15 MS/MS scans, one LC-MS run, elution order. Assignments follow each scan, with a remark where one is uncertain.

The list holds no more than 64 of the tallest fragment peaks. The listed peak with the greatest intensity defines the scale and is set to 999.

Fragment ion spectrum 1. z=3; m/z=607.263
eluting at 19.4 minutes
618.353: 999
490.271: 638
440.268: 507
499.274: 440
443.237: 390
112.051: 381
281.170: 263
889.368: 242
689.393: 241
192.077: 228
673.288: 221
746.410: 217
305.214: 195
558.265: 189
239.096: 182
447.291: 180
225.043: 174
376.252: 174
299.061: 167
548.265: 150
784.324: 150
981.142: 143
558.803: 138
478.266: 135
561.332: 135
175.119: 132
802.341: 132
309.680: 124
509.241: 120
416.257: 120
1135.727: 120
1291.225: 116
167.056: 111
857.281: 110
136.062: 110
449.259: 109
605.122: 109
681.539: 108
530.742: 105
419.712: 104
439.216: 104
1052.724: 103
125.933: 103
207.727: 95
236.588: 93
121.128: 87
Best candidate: [+304.2071]-AAGGGAGSSEDDAQS[+79.9663]R (near certain)
Annotation:
ion	m/z
y_1+	175.119
tag ion	305.214
b_1+	376.252
y_4-H3PO4+	443.237
b_2+	447.291
y_5-H3PO4+	558.265
b_4+	561.332
b_5+	618.353
y_6-H3PO4+	673.288
b_6+	689.393
b_7+	746.410
y_8-H3PO4+	889.368

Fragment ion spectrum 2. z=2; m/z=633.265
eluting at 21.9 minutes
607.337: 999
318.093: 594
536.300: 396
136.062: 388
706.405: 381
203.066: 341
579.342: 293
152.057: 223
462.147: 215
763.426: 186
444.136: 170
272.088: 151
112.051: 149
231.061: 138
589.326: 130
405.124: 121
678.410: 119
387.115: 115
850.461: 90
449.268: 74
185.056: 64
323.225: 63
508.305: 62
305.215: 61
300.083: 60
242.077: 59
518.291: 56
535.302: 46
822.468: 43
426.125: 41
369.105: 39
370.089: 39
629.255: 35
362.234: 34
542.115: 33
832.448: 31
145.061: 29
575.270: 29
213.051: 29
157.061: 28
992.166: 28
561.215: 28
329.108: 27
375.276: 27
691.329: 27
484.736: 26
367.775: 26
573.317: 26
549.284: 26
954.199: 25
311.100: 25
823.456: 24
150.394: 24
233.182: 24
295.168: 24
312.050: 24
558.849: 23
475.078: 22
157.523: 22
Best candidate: [+304.2071]-GSSAVGSDS[+79.9663]D (near certain)
Annotation:
ion	m/z
internal GS	145.061
y_2-H3PO4+	203.066
tag ion	305.215
y_3-H3PO4+	318.093
b_1+	362.234
y_4-H3PO4+	405.124
b_2+	449.268
y_5-H3PO4+	462.147
a_3+	508.305
b_3-H2O+	518.291
b_3+	536.300
y_5-H2O+	542.115
y_6-H3PO4+	561.215
a_4+	579.342
b_4-H2O+	589.326
b_4+	607.337
a_5+	678.410
b_5+	706.405
b_6+	763.426
a_7+	822.468
b_7-H2O+	832.448
b_7+	850.461

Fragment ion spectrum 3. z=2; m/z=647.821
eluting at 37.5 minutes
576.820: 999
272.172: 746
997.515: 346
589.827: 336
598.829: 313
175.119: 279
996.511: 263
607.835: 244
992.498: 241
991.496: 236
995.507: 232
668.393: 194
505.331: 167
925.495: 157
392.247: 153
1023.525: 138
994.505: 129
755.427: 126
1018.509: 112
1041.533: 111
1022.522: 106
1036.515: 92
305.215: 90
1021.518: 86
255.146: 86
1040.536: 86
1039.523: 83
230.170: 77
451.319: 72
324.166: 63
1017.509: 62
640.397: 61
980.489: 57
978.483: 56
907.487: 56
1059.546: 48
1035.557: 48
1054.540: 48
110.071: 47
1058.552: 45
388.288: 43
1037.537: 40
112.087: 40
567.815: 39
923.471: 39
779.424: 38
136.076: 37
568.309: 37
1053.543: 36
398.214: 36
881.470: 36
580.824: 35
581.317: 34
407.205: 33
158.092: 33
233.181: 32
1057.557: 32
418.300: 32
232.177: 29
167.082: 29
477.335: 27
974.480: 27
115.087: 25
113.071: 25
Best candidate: [+304.2071]-SLYSTS[+79.9663]PR (near certain)
Annotation:
ion	m/z
R-NH3 immonium	112.087
Y immonium	136.076
y_1-NH3+	158.092
y_1+	175.119
y_2-NH3+	255.146
y_2+	272.172
tag ion	305.215
b_1+	392.247
a_2+	477.335
b_2+	505.331
prec-H3PO4++	598.829
a_3+	640.397
b_3+	668.393
b_4+	755.427
b_6-H3PO4+	925.495

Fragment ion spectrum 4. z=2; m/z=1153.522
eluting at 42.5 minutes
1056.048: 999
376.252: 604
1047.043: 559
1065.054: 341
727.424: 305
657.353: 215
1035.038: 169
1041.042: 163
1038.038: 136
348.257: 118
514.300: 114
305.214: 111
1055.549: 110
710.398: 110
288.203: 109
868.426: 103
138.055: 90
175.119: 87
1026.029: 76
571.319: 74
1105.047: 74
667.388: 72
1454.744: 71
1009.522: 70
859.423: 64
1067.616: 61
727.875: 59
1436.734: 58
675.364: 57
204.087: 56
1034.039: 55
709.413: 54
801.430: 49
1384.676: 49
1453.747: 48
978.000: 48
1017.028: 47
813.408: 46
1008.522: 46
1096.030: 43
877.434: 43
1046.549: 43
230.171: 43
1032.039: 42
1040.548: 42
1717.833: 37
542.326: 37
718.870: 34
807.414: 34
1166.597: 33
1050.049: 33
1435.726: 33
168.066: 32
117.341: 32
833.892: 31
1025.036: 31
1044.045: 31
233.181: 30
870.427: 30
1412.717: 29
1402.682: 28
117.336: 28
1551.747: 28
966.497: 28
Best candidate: [+304.2071]-APS[+79.9663]DSSLGT[+79.9663]PSDGRPELR (long shot) or [+304.2071]-APSDS[+79.9663]SLGT[+79.9663]PSDGRPELR (long shot) or [+304.2071]-APSDSS[+79.9663]LGT[+79.9663]PSDGRPELR (long shot) or [+304.2071]-APS[+79.9663]DSSLGTPS[+79.9663]DGRPELR (long shot)
Too few site-determining ions to place the modification firmly.
Annotation (first sequence):
ion	m/z
y_1+	175.119
y_2+	288.203
tag ion	305.214
a_1+	348.257
b_1+	376.252
y_4+	514.300
b_3-H3PO4+	542.326
b_4-H3PO4+	657.353
y_6-H2O+	709.413
y_6-NH3+	710.398
y_6+	727.424
y_9-H2O+	1008.522
y_11-H3PO4+	1166.597
y_14-H3PO4+	1453.747
y_14-H3PO4+ isotope	1454.744

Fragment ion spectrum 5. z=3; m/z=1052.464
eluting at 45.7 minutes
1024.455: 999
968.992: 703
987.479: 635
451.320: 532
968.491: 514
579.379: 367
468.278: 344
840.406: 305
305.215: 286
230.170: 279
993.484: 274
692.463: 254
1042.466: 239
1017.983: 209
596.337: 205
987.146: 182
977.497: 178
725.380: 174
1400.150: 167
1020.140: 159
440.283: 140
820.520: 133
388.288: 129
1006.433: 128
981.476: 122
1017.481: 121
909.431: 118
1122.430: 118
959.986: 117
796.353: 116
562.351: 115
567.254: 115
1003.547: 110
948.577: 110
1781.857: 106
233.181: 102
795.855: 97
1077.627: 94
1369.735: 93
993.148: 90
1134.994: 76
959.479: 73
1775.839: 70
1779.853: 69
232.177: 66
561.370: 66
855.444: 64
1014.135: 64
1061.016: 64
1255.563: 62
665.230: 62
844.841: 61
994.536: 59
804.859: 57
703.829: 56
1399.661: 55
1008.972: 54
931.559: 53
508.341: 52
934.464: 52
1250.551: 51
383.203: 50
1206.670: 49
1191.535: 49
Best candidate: [+304.2071]-YQEDS[+79.9663]DPERS[+79.9663]DYEEQQLQK[+304.2071] (near certain)
Annotation:
ion	m/z
tag ion	305.215
internal PER	383.203
a_1+	440.283
y_1+	451.320
b_1+	468.278
y_2-H2O+	561.370
y_2-NH3+	562.351
y_2+	579.379
b_2+	596.337
internal PERS[+79.9663]D	665.230
y_3+	692.463
b_9-H3PO4++	703.829
b_3+	725.380
y_4+	820.520
b_4+	840.406
b_11-H3PO4++	844.841
y_11-H3PO4++	855.444
b_5-H3PO4+	909.431
y_5-NH3+	931.559
y_5+	948.577
y_13-H3PO4++	968.491
y_13-H3PO4++ isotope	968.992
y_13-NH3++	1008.972
y_13++	1017.481
y_13++ isotope	1017.983
b_6-H3PO4+	1024.455
y_6+	1077.627
b_6+	1122.430
y_7+	1206.670
b_8-H3PO4+	1250.551
y_8+	1369.735

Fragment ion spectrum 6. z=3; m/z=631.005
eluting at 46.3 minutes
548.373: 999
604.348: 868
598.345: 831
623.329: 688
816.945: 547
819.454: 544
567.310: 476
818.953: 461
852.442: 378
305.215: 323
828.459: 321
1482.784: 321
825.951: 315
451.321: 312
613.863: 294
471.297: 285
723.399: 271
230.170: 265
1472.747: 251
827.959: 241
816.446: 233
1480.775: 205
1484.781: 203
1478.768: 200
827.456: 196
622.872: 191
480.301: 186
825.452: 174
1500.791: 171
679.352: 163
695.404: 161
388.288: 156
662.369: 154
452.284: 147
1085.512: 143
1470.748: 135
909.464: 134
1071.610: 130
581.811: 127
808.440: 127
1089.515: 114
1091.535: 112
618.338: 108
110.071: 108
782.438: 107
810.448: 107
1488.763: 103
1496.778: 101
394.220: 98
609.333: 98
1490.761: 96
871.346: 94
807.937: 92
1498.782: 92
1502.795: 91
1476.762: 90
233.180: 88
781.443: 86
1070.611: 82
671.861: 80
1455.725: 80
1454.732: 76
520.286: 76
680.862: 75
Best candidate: [+304.2071]-FDGVEGPRT[+79.9663]PK[+304.2071] (near certain)
Annotation:
ion	m/z
tag ion	305.215
y_1+	451.321
b_1+	452.284
y_6-H3PO4++	471.297
y_6++	520.286
y_2+	548.373
b_2+	567.310
b_8++	581.811
prec-H3PO4+++	598.345
y_9-H3PO4++	613.863
b_9-H3PO4++	623.329
b_10-H3PO4++	671.861
a_4+	695.404
b_4+	723.399
b_5+	852.442
b_6+	909.464

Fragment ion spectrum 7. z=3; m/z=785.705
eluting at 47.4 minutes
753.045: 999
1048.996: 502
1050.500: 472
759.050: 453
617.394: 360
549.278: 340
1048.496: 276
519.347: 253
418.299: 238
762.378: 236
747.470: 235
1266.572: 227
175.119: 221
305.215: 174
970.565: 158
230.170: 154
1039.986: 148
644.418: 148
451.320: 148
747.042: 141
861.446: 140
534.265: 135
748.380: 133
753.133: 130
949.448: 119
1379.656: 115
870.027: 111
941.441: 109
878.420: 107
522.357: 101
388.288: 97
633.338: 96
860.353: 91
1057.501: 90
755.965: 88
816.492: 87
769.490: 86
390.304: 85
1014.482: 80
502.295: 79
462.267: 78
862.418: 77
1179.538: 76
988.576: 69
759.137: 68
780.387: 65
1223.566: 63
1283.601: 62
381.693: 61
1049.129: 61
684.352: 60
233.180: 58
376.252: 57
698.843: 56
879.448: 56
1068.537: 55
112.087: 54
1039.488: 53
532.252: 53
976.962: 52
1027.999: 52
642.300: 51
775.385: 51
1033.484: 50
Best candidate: [+304.2071]-AGS[+79.9663]MEVLSETSSSRPGGYR (near certain)
Annotation:
ion	m/z
R-NH3 immonium	112.087
y_1+	175.119
tag ion	305.215
b_1+	376.252
b_3-H3PO4+	502.295
y_5-NH3+	532.252
y_10++	534.265
y_5+	549.278
b_4-H3PO4+	633.338
y_12++	642.300
y_13++	698.843
y_14++	748.380
prec-H3PO4+++	753.045
b_5-H3PO4+	762.378
y_7-NH3+	775.385
b_5+	860.353
b_6-H3PO4+	861.446
y_8-NH3+	862.418
y_16++	878.420
y_8+	879.448
y_18-H3PO4++	941.441
y_9-NH3+	949.448
y_10-NH3+	1050.500
y_11-NH3+	1179.538
y_12-NH3+	1266.572
y_12+	1283.601
y_13-NH3+	1379.656

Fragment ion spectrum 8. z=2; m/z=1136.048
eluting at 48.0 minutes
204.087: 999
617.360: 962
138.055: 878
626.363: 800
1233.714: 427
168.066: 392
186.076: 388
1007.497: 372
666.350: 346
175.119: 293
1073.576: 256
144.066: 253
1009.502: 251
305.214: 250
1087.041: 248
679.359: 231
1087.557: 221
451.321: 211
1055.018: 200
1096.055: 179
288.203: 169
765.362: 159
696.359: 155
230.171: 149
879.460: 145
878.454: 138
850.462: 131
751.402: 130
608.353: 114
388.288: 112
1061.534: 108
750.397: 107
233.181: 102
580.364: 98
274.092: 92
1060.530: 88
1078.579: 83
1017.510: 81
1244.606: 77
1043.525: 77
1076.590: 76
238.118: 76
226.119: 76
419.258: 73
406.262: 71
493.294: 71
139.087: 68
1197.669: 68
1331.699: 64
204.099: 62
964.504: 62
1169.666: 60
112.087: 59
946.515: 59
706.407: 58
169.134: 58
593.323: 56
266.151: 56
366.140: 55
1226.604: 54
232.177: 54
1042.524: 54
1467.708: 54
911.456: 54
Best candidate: [+304.2071]-NSSLGSPS[+79.9663]NLC[+57.0215]GSPPGSIR (toss-up) or [+304.2071]-NSSLGSPSNLC[+57.0215]GS[+79.9663]PPGSIR (toss-up) or [+304.2071]-NSSLGS[+79.9663]PSNLC[+57.0215]GSPPGSIR (long shot)
Too few site-determining ions to place the modification firmly.
Annotation (first sequence):
ion	m/z
R-NH3 immonium	112.087
y_1+	175.119
y_2+	288.203
tag ion	305.214
b_1+	419.258
b_3+	593.323
y_6-H2O+	608.353
y_6+	626.363
b_4+	706.407
b_6+	850.462
y_10+	1043.525
y_12-H3PO4+	1226.604
y_15-H3PO4+	1467.708

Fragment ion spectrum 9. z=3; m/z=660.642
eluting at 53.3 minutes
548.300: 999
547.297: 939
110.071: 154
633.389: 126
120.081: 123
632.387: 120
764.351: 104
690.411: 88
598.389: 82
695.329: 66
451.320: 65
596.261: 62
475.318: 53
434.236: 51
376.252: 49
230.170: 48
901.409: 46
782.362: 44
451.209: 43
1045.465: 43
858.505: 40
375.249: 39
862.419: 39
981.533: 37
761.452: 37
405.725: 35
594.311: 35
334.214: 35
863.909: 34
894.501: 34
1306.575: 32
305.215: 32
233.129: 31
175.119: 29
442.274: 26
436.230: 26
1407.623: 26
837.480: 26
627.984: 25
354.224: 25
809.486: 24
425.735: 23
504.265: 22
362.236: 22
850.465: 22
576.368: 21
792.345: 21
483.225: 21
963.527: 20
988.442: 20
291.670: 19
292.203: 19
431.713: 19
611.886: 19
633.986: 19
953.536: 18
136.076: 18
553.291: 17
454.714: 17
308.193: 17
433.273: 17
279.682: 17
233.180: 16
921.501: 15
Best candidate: [+304.2071]-GLTGGFGSHS[+79.9663]VC[+57.0215]GGFR (near certain)
Annotation:
ion	m/z
H immonium	110.071
F immonium	120.081
y_1+	175.119
tag ion	305.215
b_1+	362.236
y_4+	436.230
y_8-H3PO4++	451.209
b_2+	475.318
b_3+	576.368
b_10-H3PO4++	594.311
y_5+	596.261
prec-H3PO4+++	627.984
b_4+	633.389
b_5+	690.411
y_6+	695.329
y_7-H3PO4+	764.351
a_6+	809.486
b_6+	837.480
b_7+	894.501
y_8-H3PO4+	901.409
a_8+	953.536
b_8-H2O+	963.527
b_8+	981.533
y_9-H3PO4+	988.442
y_10-H3PO4+	1045.465
y_13-H3PO4+	1306.575
y_14-H3PO4+	1407.623

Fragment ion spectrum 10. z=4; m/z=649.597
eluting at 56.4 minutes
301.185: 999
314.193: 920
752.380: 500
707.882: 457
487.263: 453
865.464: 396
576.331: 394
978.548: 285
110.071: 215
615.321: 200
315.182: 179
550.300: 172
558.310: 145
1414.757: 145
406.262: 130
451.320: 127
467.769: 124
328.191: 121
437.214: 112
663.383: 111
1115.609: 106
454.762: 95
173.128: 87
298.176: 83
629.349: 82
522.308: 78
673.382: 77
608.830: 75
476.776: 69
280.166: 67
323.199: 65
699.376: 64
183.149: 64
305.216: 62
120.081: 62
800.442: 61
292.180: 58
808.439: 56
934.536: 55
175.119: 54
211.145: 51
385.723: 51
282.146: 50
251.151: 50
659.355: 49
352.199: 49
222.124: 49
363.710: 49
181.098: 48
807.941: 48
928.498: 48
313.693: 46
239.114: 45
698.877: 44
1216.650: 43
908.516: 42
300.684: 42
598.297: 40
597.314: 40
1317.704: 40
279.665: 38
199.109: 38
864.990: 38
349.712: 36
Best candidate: [+304.2071]-TTS[+79.9663]PPLSIPTTHLIHQPAGSR (very likely) or [+304.2071]-TT[+79.9663]SPPLSIPTTHLIHQPAGSR (long shot)
Too few site-determining ions to place the modification firmly.
Annotation (first sequence):
ion	m/z
H immonium	110.071
y_1+	175.119
internal PT-H2O	181.098
internal PL-CO	183.149
internal PT	199.109
internal PL	211.145
internal TH	239.114
internal HL	251.151
internal PLS-H2O	280.166
internal PLS	298.176
tag ion	305.216
internal THL	352.199
b_1+	406.262
internal PTTH	437.214
y_5+	487.263
internal PTTHL	550.300
y_10++	558.310
b_3-H3PO4+	576.331
y_6-H2O+	597.314
y_6-NH3+	598.297
y_11++	608.830
y_6+	615.321
y_12++	659.355
internal PTTHLI	663.383
b_4-H3PO4+	673.382
y_13-H2O++	698.877
y_13-H2O++ isotope	699.376
y_13++	707.882
y_7+	752.380
y_15++	807.941
y_15++ isotope	808.439
y_8+	865.464
y_9+	978.548
y_10+	1115.609
y_11+	1216.650
y_12+	1317.704
y_13+	1414.757

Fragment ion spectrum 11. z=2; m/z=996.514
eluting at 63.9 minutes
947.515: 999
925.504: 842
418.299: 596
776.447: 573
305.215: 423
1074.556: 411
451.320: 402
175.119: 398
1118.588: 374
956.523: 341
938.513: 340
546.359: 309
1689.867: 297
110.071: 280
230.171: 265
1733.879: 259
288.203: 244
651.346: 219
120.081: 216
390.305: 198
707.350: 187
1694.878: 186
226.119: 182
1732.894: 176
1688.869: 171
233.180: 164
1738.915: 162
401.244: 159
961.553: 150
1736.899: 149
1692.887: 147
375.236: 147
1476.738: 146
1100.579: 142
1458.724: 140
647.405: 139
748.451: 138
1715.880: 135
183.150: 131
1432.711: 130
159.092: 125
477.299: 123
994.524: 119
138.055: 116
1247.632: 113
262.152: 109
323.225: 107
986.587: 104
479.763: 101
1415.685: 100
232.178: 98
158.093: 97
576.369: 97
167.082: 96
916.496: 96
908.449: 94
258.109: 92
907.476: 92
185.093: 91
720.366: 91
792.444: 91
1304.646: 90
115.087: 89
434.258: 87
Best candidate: [+304.2071]-LQTEPLSTS[+79.9663]FEISR (likely) or [+304.2071]-LQTEPLS[+79.9663]TSFEISR (long shot)
Too few site-determining ions to place the modification firmly.
Annotation (first sequence):
ion	m/z
F immonium	120.081
y_1-NH3+	158.093
y_1+	175.119
y_2+	262.152
tag ion	305.215
y_3+	375.236
a_1+	390.305
b_1+	418.299
b_2+	546.359
b_3+	647.405
y_5+	651.346
y_6-H3PO4+	720.366
a_4+	748.451
b_4+	776.447
y_8-H3PO4+	908.449
prec-H3PO4++	947.515
b_6+	986.587
y_10-H3PO4+	1118.588
y_11-H3PO4+	1247.632
y_13-H3PO4+	1476.738

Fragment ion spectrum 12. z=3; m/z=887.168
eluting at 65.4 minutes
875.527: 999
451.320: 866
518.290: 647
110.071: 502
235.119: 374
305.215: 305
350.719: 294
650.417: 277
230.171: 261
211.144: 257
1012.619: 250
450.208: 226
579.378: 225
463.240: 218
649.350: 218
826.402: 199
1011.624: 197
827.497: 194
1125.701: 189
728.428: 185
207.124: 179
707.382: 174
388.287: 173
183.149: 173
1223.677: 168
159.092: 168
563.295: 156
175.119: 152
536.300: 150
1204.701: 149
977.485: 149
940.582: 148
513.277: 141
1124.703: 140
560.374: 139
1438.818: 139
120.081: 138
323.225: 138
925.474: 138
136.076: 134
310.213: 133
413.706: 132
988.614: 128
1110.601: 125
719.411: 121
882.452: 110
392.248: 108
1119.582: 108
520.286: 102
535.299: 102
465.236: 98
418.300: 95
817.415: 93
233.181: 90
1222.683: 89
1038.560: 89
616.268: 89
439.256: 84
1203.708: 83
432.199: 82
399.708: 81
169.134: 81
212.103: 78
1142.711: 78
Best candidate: [+304.2071]-SGS[+79.9663]PIVLALPHSQLPQAQK[+304.2071] (near certain)
Annotation:
ion	m/z
H immonium	110.071
internal PI-CO	183.149
internal PH-CO	207.124
internal PI	211.144
internal PH	235.119
tag ion	305.215
internal PIV	310.213
b_1+	392.248
internal PHSQ	450.208
y_1+	451.320
b_3-H3PO4+	518.290
internal PHSQL	563.295
y_2+	579.378
b_3+	616.268
y_3+	650.417
y_10++	719.411
b_5-H3PO4+	728.428
b_5+	826.402
b_6-H3PO4+	827.497
y_5+	875.527
b_6+	925.474
b_7-H3PO4+	940.582
y_6+	988.614
b_8-H3PO4+	1011.624
b_8-H3PO4+ isotope	1012.619
b_7+	1038.560
b_9-H3PO4+	1124.703
b_9-H3PO4+ isotope	1125.701
y_8+	1203.708
b_9+	1222.683

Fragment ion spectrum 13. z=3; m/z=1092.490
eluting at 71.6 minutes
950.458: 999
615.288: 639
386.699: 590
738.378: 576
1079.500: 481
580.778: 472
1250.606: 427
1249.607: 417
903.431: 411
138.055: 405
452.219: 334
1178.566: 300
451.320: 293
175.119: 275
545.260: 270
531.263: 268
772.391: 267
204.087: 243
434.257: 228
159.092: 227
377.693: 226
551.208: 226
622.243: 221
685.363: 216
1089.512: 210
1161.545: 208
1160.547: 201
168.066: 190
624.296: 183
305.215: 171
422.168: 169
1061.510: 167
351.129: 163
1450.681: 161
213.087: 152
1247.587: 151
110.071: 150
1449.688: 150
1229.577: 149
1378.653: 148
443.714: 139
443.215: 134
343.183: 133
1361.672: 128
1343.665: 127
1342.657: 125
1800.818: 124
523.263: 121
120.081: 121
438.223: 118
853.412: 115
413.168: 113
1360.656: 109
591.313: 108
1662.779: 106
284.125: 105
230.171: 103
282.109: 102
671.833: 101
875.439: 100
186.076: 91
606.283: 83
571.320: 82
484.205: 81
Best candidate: [+304.2071]-EHNSMWASLSS[+79.9663]PDAEAVEPDFSSIER (likely) or [+304.2071]-EHNSMWASLS[+79.9663]SPDAEAVEPDFSSIER (long shot)
Too few site-determining ions to place the modification firmly.
Annotation (first sequence):
ion	m/z
H immonium	110.071
F immonium	120.081
W immonium	159.092
y_1+	175.119
internal PD	213.087
internal PDA	284.125
tag ion	305.215
b_3++	343.183
b_4-H2O++	377.693
b_4++	386.699
internal PDAE	413.168
b_1+	434.257
b_5-H2O++	443.215
b_5-H2O++ isotope	443.714
b_5++	452.219
internal PDAEA	484.205
b_6++	545.260
b_2+	571.320
b_7++	580.778
y_5+	591.313
b_8-H2O++	615.288
b_8++	624.296
b_9-H2O++	671.833
b_3+	685.363
y_6+	738.378
b_4+	772.391
y_7+	853.412
a_5+	875.439
b_5+	903.431
y_8+	950.458
a_6+	1061.510
y_9+	1079.500
b_6+	1089.512
b_7+	1160.547
y_10-NH3+	1161.545
y_10+	1178.566
b_8-H2O+	1229.577
b_8+	1247.587
y_11+	1249.607
y_11+ isotope	1250.606
b_9-H2O+	1342.657
b_9-H2O+ isotope	1343.665
b_9+	1360.656
y_12+	1378.653
y_13+	1449.688
y_13+ isotope	1450.681

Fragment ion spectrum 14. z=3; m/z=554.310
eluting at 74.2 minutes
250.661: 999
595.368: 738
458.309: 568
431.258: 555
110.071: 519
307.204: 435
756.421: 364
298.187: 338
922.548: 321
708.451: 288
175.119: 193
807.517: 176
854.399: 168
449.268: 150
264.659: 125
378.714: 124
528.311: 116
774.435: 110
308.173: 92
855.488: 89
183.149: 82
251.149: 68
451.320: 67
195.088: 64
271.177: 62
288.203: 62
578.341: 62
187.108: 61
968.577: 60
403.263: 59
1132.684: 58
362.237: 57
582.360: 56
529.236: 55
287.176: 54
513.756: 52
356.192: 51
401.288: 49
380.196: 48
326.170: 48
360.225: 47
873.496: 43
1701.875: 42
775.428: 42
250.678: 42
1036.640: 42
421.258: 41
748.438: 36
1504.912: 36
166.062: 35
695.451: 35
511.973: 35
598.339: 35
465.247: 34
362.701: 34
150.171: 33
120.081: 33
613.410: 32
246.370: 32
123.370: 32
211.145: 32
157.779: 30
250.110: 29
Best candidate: [+304.2071]-GS[+79.9663]PIDVLHGLIR (near certain)
Annotation:
ion	m/z
H immonium	110.071
y_1+	175.119
internal PI-CO	183.149
internal HG	195.088
internal PI	211.145
internal LH	251.149
y_2-NH3+	271.177
y_2+	288.203
y_5++	298.187
internal LHG	308.173
internal PID	326.170
b_1+	362.237
y_3+	401.288
internal LHGL	421.258
b_2-H3PO4+	431.258
y_4+	458.309
internal DVLH	465.247
b_3-H3PO4+	528.311
b_2+	529.236
y_5-NH3+	578.341
y_5+	595.368
y_6+	708.451
b_5-H3PO4+	756.421
y_7+	807.517
b_5+	854.399
b_6-H3PO4+	855.488
y_8+	922.548
b_7-H3PO4+	968.577
y_10+	1132.684

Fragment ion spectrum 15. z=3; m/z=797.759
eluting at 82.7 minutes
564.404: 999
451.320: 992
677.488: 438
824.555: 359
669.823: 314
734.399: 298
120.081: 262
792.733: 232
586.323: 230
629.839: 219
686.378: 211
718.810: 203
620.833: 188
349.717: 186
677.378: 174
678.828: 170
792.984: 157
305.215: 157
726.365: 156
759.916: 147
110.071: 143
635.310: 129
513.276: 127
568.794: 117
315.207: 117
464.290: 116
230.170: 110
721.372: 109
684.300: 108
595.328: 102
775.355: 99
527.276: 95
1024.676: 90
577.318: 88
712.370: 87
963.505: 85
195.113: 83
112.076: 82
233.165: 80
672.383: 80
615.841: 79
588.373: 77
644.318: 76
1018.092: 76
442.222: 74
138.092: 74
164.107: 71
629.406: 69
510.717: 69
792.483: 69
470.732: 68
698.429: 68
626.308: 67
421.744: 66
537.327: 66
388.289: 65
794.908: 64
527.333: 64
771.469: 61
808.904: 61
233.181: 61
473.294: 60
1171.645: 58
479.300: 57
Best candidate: [+304.2071]-RVS[+79.9663]SS[+79.9663]GLTDSLFILK[+304.2071] (toss-up) or [+304.2071]-RVS[+79.9663]S[+79.9663]SGLTDSLFILK[+304.2071] (toss-up)
Too few site-determining ions to place the modification firmly.
Annotation (first sequence):
ion	m/z
F immonium	120.081
tag ion	305.215
b_3-H3PO4++	315.207
b_5-H3PO4++	442.222
y_1+	451.320
b_6-H3PO4++	470.732
b_6-H2O++	510.717
b_7-H3PO4++	527.276
y_2+	564.404
b_3-H3PO4+	629.406
b_9-H3PO4++	635.310
y_14+++	644.318
y_3+	677.488
b_10-H3PO4++	678.828
b_9++	684.300
b_10-H2O++	718.810
b_11-H2O++	775.355
b_12-H3PO4++	808.904
y_4+	824.555
y_6+	1024.676

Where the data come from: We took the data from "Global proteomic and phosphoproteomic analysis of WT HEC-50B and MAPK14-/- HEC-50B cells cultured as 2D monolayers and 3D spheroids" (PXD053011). The origin of the sample is Homo sapiens. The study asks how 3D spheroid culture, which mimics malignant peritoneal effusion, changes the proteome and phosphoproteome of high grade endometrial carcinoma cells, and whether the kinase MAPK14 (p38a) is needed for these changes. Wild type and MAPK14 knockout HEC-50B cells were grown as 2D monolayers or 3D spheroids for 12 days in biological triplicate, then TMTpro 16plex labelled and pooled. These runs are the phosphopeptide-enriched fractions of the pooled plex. Sample details: strain: HEC-50B; material: cells; time: 12 days culture; extract: phosphopeptides (Fe-NTA enrichment); mixed conditions: wild type and MAPK14 knockout, 2D monolayer and 3D spheroid; fraction: 3. Enzyme used for proteolysis: trypsin. Which instrument and fragmentation? Orbitrap Exploris 480 and HCD.